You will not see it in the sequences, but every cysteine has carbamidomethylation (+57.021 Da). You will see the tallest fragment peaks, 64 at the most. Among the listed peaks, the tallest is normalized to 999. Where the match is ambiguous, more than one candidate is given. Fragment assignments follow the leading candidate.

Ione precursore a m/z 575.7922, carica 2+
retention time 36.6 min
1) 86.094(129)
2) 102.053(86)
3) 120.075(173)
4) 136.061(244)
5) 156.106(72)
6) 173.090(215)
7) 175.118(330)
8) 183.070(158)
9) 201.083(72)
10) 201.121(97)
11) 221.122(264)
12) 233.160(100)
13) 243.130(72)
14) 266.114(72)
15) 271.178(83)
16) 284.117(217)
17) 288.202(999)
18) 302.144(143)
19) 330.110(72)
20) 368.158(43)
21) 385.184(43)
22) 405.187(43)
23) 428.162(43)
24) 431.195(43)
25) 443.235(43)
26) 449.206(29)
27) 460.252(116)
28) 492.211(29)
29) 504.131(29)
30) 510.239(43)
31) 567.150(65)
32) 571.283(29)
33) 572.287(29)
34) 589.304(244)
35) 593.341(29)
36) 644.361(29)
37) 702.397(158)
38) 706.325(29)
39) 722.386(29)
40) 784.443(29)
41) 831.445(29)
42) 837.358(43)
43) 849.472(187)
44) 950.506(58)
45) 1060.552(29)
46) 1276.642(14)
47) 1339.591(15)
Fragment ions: {"y1": 175.118, "y2": 288.202, "y4": 460.252, "y5": 589.304, "y6": 702.397, "y7": 849.472, "y8": 950.506, "b2": 201.083, "b3": 302.144, "b4": 449.206, "y2-NH3": 271.178, "y4-NH3": 443.235, "y5-H2O": 571.283, "y5-NH3": 572.287, "y7-H2O": 831.445, "b2-H2O": 183.070, "b3-H2O": 284.117, "b4-H2O": 431.195, "a1": 102.053, "a2": 173.090, "imm. L/I": 86.094}
Match: EATFIEGDIR
Confidence: 99%
Modifications: none
Share of listed intensity explained: 66%
Bonds covered: 7 of 9
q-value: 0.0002
Observed mass: 1149.570 Da
Residues the ladder does not order: E1-A2, G7-D8

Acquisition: Phosphoproteomic-style LC-MS/MS runs of what is probably Klebsiella pneumoniae, with peptides enriched by hydroxy acid-modified metal oxide chromatography (HAMMOC). Runs include enriched samples, a precipitate fraction and a magA-labelled sample set, each in duplicate. Digestion was done with trypsin.